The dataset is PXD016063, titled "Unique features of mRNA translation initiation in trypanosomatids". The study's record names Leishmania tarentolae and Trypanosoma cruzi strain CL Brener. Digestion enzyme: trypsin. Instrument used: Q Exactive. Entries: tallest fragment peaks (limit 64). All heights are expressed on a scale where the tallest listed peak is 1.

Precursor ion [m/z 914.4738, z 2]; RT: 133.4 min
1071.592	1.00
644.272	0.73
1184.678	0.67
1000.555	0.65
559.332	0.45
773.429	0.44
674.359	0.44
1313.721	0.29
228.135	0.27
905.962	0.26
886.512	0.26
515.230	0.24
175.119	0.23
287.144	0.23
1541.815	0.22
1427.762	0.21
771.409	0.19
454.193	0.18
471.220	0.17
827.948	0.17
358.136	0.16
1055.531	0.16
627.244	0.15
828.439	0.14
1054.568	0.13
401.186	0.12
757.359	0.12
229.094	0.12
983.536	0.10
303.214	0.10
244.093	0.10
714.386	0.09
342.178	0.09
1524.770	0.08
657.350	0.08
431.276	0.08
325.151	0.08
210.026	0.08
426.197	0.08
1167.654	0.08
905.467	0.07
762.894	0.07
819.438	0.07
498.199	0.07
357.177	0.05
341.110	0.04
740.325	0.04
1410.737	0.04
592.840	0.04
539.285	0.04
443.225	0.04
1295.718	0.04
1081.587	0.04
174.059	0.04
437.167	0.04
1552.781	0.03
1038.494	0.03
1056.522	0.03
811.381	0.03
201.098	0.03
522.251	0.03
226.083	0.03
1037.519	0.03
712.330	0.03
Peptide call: (+42.01)-MLNNELANLVDQQKR
Match probability: 0.99
Modifications: acetylation on the N-terminus
Formula: C76H130N24O26S
Explained intensity: 91%
Bond coverage: 14 of 14
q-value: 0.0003
Protein match: Protein translation factor SUI1 homolog, putative (Tc00.1047053508515.20, Q4DM75)
Position in protein: 1-15
Protein's organism: Trypanosoma cruzi
Order taken from the database: none
Annotation:
mz,ion
174.059,b1
175.119,y1
201.098,int. NN-CO
226.083,int. NE-H2O
228.135,int. LN
229.094,int. NN
244.093,int. NE
287.144,b2
303.214,y2
342.178,int. LNN
357.177,int. NEL
358.136,int. NNE
401.186,b3
431.276,y3
471.220,int. LNNE
498.199,b4-NH3
515.230,b4
559.332,y4
592.840,y10²⁺
627.244,b5-NH3
644.272,b5
674.359,y5
714.386,y12²⁺
740.325,b6-NH3
757.359,b6
762.894,y13-NH3²⁺
771.409,y13²⁺
773.429,y6
819.438,y14-NH3²⁺
827.948,y14²⁺
886.512,y7
905.467,prec-H2O²⁺
905.962,prec-NH3²⁺
983.536,y8-NH3
1000.555,y8
1037.519,b9-H2O
1038.494,b9-NH3
1054.568,y9-NH3
1055.531,b9
1071.592,y9
1167.654,y10-NH3
1184.678,y10
1295.718,y11-H2O
1313.721,y11
1410.737,y12-NH3
1427.762,y12
1524.770,y13-NH3
1541.815,y13